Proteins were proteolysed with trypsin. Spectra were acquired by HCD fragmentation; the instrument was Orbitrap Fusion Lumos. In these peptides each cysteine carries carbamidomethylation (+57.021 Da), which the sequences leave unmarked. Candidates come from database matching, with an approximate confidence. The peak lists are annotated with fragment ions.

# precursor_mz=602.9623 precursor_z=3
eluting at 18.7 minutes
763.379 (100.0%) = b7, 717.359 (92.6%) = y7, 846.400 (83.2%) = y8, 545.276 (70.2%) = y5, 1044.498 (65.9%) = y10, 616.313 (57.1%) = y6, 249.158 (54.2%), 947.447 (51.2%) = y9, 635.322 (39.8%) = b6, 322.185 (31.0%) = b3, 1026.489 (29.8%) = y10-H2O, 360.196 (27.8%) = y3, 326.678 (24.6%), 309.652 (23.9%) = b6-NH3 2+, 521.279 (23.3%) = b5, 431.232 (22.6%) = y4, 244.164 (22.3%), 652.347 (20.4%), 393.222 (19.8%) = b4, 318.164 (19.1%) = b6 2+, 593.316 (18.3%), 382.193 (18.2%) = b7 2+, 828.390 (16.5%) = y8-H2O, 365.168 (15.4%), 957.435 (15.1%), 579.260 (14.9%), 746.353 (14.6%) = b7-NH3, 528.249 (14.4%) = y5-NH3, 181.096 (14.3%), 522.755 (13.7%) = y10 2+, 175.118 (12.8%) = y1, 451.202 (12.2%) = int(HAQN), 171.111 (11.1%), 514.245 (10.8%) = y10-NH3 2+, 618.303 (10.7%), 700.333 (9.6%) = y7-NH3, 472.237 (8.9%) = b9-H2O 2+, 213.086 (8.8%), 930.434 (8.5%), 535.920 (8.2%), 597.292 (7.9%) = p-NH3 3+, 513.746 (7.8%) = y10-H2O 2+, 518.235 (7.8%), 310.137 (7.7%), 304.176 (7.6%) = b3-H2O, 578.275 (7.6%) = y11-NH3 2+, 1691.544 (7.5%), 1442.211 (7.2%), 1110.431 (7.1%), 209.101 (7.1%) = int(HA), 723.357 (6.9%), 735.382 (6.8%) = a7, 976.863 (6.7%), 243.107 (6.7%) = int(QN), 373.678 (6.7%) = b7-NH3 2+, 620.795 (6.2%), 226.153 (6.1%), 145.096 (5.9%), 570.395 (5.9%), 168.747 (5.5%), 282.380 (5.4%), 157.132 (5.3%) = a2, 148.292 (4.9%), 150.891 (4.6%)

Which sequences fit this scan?
ALHAQNQPTETANAGQR, probability 99%

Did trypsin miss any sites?
The peptide contains none.

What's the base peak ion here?
m/z 763.379 corresponds to b7, i.e. the first 7 residues (ALHAQNQ), charge 1+.

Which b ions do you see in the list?
b3, b4, b5, b6 and b7.